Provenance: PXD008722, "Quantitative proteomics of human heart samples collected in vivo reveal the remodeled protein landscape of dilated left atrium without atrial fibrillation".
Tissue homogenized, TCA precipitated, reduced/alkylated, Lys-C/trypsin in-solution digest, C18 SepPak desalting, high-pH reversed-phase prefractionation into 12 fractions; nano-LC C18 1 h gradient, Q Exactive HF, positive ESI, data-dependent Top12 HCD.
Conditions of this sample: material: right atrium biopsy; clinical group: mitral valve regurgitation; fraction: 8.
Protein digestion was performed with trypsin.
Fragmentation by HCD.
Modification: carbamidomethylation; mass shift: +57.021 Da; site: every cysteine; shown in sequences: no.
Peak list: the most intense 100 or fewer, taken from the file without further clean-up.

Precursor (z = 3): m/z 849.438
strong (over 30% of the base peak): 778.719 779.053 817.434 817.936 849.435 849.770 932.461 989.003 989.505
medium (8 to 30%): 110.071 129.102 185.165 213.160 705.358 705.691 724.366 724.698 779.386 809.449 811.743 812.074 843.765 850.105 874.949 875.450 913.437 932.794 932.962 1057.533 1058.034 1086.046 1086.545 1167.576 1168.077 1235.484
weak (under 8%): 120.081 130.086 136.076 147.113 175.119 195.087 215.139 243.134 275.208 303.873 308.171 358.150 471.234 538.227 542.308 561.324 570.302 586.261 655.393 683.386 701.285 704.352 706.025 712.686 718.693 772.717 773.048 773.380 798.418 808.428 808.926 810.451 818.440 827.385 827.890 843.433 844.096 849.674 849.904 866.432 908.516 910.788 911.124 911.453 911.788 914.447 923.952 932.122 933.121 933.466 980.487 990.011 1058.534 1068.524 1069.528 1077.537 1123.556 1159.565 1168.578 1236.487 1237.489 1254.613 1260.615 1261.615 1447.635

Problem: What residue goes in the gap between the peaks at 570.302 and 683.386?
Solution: The residue mass of leucine or isoleucine (L/I) is 113.084, which matches the gap of 113.084.

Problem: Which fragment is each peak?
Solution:
175.119: y1 +R
561.324: y9²⁺
817.434: y14²⁺
874.949: y15²⁺ +D
932.461: y16²⁺ +D
989.003: y17²⁺ +L
1057.533: y18²⁺ +H
1086.046: y19²⁺ +G
724.366: y19³⁺
1167.576: y20²⁺ +Y
778.719: y20³⁺
811.743: y21³⁺ +V
213.160: b2 +IV
570.302: b5 +YGH
683.386: b6 +L
798.418: b7 +D
913.437: b8 +D
808.428: y14-H2O²⁺
808.926: y14-NH3²⁺
866.432: y15-NH3²⁺
923.952: y16-NH3²⁺
980.487: y17-NH3²⁺
1077.537: y19-NH3²⁺
185.165: a2
542.308: a5
655.393: a6
843.433: parent-H2O³⁺
843.765: parent-NH3³⁺
849.435: parent³⁺
195.087: GH internal
215.139: EI-CO internal
243.134: EI internal
308.171: GHL internal
358.150: YGH internal
471.234: YGHL internal
110.071: imm H
136.076: imm Y
724.698: y19³⁺ 13C
779.053: y20³⁺ 13C
779.386: y20³⁺ 13C2
812.074: y21³⁺ 13C
817.936: y14²⁺ 13C
818.440: y14²⁺ 13C2
844.096: parent-NH3³⁺ 13C
849.770: parent³⁺ 13C
850.105: parent³⁺ 13C2
875.450: y15²⁺ 13C
914.447: b8 13C
932.962: y16²⁺ 13C
933.466: y16²⁺ 13C2
989.505: y17²⁺ 13C
990.011: y17²⁺ 13C2
1058.034: y18²⁺ 13C
1058.534: y18²⁺ 13C2
1086.545: y19²⁺ 13C
1168.077: y20²⁺ 13C
1168.578: y20²⁺ 13C2

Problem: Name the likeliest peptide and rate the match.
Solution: IVYGHLDDPASQEIERGKSYLR - 99%